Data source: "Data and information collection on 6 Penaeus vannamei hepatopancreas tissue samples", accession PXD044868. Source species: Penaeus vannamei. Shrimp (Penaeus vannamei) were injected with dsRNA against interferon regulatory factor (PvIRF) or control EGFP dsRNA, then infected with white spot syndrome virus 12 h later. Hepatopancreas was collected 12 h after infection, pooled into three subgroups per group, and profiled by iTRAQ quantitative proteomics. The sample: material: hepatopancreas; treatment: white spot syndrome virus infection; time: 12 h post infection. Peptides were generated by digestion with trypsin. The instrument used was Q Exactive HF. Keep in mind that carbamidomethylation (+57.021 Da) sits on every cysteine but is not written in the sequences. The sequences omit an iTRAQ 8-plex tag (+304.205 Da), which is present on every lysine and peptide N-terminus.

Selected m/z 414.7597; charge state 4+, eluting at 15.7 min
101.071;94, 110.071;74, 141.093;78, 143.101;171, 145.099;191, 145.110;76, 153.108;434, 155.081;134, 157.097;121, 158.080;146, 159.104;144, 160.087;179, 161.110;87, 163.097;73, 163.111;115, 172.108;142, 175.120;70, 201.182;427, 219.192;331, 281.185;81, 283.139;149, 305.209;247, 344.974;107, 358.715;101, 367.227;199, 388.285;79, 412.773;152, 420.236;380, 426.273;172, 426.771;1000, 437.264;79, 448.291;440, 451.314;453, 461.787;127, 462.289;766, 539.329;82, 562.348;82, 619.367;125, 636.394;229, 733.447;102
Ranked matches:
#1 DKAPGQK (secure, 99%)
Modified residues: only the fixed ones; Molecular formula: C52[13C]21H126N19[15N]3O20; Precursor mass error: -2.3 ppm; Bonds covered: 6 of 6; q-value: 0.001; Protein match: Talin-1 (C7M84_017128, A0A423SL60); Location: 1370-1376; Measured neutral mass: 1655.010 Da; Order taken from the database: none
Peaks accounted for:
ion	m/z
immonium Q	101.07
internal PG	155.08
internal PGQ	283.14
intact tag	305.21
y4-NH3^2	358.72
y4^2	367.23
b1	420.24
b2^2	426.77
y1	451.31
b3^2	462.29
b5^2	539.33
y2-NH3	562.35
y3-NH3	619.37
y3	636.39
y4	733.45